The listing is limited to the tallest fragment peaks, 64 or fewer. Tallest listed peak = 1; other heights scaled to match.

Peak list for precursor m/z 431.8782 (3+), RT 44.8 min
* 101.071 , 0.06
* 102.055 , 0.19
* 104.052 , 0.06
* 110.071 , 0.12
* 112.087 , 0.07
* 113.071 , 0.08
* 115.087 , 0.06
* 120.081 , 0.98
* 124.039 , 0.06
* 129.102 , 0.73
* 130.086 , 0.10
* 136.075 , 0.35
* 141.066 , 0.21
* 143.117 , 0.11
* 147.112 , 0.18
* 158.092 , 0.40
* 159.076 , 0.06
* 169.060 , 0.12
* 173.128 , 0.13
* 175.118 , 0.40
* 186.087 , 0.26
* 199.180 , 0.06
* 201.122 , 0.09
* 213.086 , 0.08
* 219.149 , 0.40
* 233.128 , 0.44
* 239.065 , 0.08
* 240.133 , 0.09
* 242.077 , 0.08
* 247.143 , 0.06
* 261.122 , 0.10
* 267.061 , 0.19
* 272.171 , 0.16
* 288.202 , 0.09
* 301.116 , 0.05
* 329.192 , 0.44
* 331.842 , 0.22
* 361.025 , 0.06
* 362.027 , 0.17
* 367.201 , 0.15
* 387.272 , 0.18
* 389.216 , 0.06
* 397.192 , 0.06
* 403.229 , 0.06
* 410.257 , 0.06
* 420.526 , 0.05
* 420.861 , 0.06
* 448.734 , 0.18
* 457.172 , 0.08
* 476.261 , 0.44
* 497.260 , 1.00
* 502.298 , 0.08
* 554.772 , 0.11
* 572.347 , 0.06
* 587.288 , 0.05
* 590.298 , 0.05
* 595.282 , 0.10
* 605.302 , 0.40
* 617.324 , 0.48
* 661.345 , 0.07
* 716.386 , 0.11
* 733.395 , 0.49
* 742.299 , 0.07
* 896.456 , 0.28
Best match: NADPYKEFGPR (prob. 0.99)
Molecular formula: C58H84N16O18 | Calculated mass: 1292.6149 Da | Explained intensity: 61% | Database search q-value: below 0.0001 | Protein's organism: Marchantia polymorpha | Order not shown by the fragments: none
Assigned peaks:
* 101.071 , 0.06 = ?
* 102.055 , 0.19 = Imm-E
* 104.052 , 0.06 = ?
* 110.071 , 0.12 = ?
* 112.087 , 0.07 = Imm-R-NH3
* 113.071 , 0.08 = ?
* 115.087 , 0.06 = ?
* 120.081 , 0.98 = Imm-F
* 124.039 , 0.06 = ?
* 129.102 , 0.73 = ?
* 130.086 , 0.10 = ?
* 136.075 , 0.35 = Imm-Y
* 141.066 , 0.21 = ?
* 143.117 , 0.11 = ?
* 147.112 , 0.18 = ?
* 158.092 , 0.40 = a2
* 159.076 , 0.06 = ?
* 169.060 , 0.12 = b2-NH3
* 173.128 , 0.13 = ?
* 175.118 , 0.40 = y1
* 186.087 , 0.26 = b2
* 199.180 , 0.06 = ?
* 201.122 , 0.09 = ?
* 213.086 , 0.08 = int(DP)
* 219.149 , 0.40 = ?
* 233.128 , 0.44 = int(PY-CO)
* 239.065 , 0.08 = ?
* 240.133 , 0.09 = ?
* 242.077 , 0.08 = ?
* 247.143 , 0.06 = ?
* 261.122 , 0.10 = int(PY)
* 267.061 , 0.19 = ?
* 272.171 , 0.16 = y2
* 288.202 , 0.09 = ?
* 301.116 , 0.05 = b3
* 329.192 , 0.44 = y3
* 331.842 , 0.22 = y8+++
* 361.025 , 0.06 = ?
* 362.027 , 0.17 = ?
* 367.201 , 0.15 = y6++
* 387.272 , 0.18 = ?
* 389.216 , 0.06 = int(PYK)
* 397.192 , 0.06 = ?
* 403.229 , 0.06 = ?
* 410.257 , 0.06 = ?
* 420.526 , 0.05 = ?
* 420.861 , 0.06 = ?
* 448.734 , 0.18 = y7++
* 457.172 , 0.08 = ?
* 476.261 , 0.44 = y4
* 497.260 , 1.00 = y8++
* 502.298 , 0.08 = ?
* 554.772 , 0.11 = y9++
* 572.347 , 0.06 = ?
* 587.288 , 0.05 = y5-H2O
* 590.298 , 0.05 = y10++
* 595.282 , 0.10 = ?
* 605.302 , 0.40 = y5
* 617.324 , 0.48 = ?
* 661.345 , 0.07 = ?
* 716.386 , 0.11 = ?
* 733.395 , 0.49 = y6
* 742.299 , 0.07 = ?
* 896.456 , 0.28 = y7

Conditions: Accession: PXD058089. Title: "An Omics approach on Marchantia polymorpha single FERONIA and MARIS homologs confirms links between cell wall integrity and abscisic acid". Sample organism: Marchantia polymorpha. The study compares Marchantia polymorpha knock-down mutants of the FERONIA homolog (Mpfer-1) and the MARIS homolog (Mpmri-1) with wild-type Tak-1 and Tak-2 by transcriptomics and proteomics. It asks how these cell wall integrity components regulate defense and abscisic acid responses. Recorded for this sample: run type: fraction series; material: thallus with rhizoids; pooled conditions: Tak-1, Tak-2, Mpfer-1, Mpmri-1; extract: strong cation exchange fractionation; fraction: SCX fraction 8. The sample was digested using trypsin. Spectra from Q Exactive Plus, fragmentation method HCD.